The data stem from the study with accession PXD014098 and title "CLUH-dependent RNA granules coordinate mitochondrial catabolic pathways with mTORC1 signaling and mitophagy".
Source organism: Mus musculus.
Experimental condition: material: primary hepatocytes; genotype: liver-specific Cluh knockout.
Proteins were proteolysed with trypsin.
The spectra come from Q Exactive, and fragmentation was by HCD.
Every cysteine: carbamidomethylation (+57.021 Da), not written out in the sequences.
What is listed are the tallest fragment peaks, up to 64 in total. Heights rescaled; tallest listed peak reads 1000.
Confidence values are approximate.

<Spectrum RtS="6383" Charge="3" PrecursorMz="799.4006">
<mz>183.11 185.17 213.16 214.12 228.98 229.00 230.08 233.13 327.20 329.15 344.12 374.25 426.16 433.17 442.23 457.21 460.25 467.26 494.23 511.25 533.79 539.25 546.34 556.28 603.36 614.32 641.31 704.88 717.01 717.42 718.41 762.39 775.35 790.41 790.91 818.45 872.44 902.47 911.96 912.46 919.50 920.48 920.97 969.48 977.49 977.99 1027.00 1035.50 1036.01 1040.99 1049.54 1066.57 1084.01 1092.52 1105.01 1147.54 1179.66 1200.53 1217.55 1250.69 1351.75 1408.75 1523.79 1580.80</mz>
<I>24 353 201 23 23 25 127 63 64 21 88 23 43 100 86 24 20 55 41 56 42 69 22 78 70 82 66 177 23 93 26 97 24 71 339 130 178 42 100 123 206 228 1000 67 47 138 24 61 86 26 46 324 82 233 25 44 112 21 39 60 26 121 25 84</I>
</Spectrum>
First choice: IVNDNPYGN(deam)GTAIFTTNGATARK
Confidence: 99%
Modified residues: deamidation on N9; Formula: C103H162N30O36; Calculated monoisotopic mass: 2395.1768 Da; Error: +1.3 ppm; Explained intensity: 81%; Backbone bonds with an ion: 17 of 22; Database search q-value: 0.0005; Source protein: Methylmalonate-semialdehyde/malonate-semialdehyde dehydrogenase [acylating], mitochondrial (Aldh6a1, Q9EQ20); Position in protein: 437-459; Species: Mus musculus; Residues whose order the peaks leave open: I1-V2, T16-N17, A19-T20, A21-K23
Ion assignments: 374.25 y3; 546.34 y5; 603.36 y6; 818.45 y8; 919.50 y9; 460.25 y9++; 1066.57 y10; 533.79 y10++; 1179.66 y11; 1250.69 y12; 1351.75 y13; 1408.75 y14; 704.88 y14++; 1523.79 y15; 762.39 y15++; 1580.80 y16; 790.91 y16++; 872.44 y17++; 920.97 y18++; 977.99 y19++; 1035.50 y20++; 1092.52 y21++; 213.16 b2; 327.20 b3; 442.23 b4; 556.28 b5; 1217.55 b12; 902.47 y9-NH3; 1049.54 y10-NH3; 911.96 y18-H2O++; 969.48 y19-NH3++; 1084.01 y21-NH3++; 539.25 b5-NH3; 1200.53 b12-NH3; 185.17 a2; 214.12 int. VN; 230.08 int. ND; 329.15 int. VND; 344.12 int. NDN; 433.17 int. PYGN(deam); 912.46 y18-H2O++ isotope